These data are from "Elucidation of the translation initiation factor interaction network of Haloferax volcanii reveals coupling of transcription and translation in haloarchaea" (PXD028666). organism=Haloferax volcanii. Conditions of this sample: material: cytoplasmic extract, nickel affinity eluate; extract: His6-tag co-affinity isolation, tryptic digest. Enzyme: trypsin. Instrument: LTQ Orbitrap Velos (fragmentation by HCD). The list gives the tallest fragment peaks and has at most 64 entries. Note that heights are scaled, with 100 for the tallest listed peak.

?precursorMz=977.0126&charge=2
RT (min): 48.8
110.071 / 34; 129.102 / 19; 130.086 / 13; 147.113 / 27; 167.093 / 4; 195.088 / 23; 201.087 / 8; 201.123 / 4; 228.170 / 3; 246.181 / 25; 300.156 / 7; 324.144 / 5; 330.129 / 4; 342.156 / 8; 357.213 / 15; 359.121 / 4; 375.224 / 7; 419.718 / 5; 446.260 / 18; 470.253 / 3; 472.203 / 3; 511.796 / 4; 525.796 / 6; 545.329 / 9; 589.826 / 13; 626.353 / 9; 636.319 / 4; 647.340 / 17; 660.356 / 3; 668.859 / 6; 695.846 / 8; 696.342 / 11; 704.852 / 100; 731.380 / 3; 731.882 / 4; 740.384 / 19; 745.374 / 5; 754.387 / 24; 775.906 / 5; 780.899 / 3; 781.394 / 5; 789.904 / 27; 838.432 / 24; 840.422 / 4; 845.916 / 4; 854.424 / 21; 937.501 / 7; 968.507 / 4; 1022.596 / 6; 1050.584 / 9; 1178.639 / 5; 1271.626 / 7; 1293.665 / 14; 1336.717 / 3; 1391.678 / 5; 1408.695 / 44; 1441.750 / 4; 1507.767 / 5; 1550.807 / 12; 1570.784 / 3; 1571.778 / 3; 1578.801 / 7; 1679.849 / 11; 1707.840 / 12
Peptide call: HGFKRPDVLQDDVAEVK
Chance of being right: 0.99
PTMs: none
Theoretical neutral mass: 1952.0116 Da
Measured neutral mass: 1952.011 Da
Annotated peaks: {"H immonium": 110.071, "y1-H2O": 129.102, "y1-NH3": 130.086, "y1": 147.113, "a2": 167.093, "b2": 195.088, "AE internal": 201.087, "y2-H2O": 228.170, "y2": 246.181, "VAE internal": 300.156, "b3-H2O": 324.144, "DDV internal": 330.129, "b3": 342.156, "y3-H2O": 357.213, "QDD internal": 359.121, "y3": 375.224, "y4": 446.260, "b4": 470.253, "LQDD internal": 472.203, "b9++": 525.796, "y5": 545.329, "b10++": 589.826, "b5": 626.353, "b11++": 647.340, "y6": 660.356, "b12-H2O++": 695.846, "b12-NH3++": 696.342, "b12++": 704.852, "b13-H2O++": 745.374, "b13++": 754.387, "b14-H2O++": 780.899, "b14-NH3++": 781.394, "b14++": 789.904, "b7": 838.432, "b15-NH3++": 845.916, "b15++": 854.424, "b8": 937.501, "parent-NH3++": 968.507, "a9": 1022.596, "b9": 1050.584, "b10": 1178.639, "b11": 1293.665, "b12-NH3": 1391.678, "b12": 1408.695, "b13": 1507.767, "a14": 1550.807, "b14": 1578.801, "a15": 1679.849, "b15": 1707.840}